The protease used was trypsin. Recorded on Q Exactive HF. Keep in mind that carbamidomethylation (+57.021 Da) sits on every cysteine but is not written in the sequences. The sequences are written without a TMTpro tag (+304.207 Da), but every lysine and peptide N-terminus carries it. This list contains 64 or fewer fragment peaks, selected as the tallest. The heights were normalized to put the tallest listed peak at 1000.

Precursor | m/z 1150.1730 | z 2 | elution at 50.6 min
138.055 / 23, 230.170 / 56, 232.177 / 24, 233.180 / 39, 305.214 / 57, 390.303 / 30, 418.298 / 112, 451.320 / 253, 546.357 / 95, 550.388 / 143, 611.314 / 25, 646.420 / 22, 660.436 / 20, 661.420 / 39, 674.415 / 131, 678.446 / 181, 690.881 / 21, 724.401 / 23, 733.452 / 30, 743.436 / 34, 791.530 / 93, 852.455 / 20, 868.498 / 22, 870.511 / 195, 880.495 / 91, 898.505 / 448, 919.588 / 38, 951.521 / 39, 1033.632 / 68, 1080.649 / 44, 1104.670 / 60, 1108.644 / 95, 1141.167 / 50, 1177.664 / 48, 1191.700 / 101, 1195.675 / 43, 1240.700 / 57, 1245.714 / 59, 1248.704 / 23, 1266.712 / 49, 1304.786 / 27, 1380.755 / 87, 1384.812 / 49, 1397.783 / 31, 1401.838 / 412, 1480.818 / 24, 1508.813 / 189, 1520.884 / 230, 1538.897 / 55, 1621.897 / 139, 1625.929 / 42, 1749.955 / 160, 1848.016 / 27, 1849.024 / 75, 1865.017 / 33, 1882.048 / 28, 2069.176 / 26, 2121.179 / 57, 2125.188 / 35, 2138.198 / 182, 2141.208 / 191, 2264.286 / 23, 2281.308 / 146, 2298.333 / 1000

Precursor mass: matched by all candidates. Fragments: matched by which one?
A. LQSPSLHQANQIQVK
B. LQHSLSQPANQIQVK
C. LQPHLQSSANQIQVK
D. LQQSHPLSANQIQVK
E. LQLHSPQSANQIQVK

Best fit: D
Tally of matched b and y ions: 18 for A, 18 for B, 20 for C, 26 for D and 20 for E.

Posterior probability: 0.99
Fragment matches: 451.320 -> y1, 550.388 -> y2, 678.446 -> y3, 791.530 -> y4, 919.588 -> y5, 1033.632 -> y6, 1104.670 -> y7, 1191.700 -> y8, 1304.786 -> y9, 1401.838 -> y10, 1538.897 -> y11, 1625.929 -> y12, 1882.048 -> y14, 418.298 -> b1, 546.357 -> b2, 674.415 -> b3, 898.505 -> b5, 1108.644 -> b7, 1195.675 -> b8, 1266.712 -> b9, 1380.755 -> b10, 690.881 -> b10++, 1508.813 -> b11, 1621.897 -> b12, 1749.955 -> b13, 1849.024 -> b14, 660.436 -> y3-H2O, 661.420 -> y3-NH3, 1384.812 -> y10-NH3, 1520.884 -> y11-H2O, 868.498 -> y13-H2O++, 1865.017 -> y14-NH3, 743.436 -> b4-H2O, 880.495 -> b5-H2O, 1177.664 -> b8-H2O, 1248.704 -> b9-H2O, 390.303 -> a1, 646.420 -> a3, 870.511 -> a5, 1080.649 -> a7, 1480.818 -> a11, 1141.167 -> precursor-H2O++, 611.314 -> int PLSANQ, 305.214 -> intact tag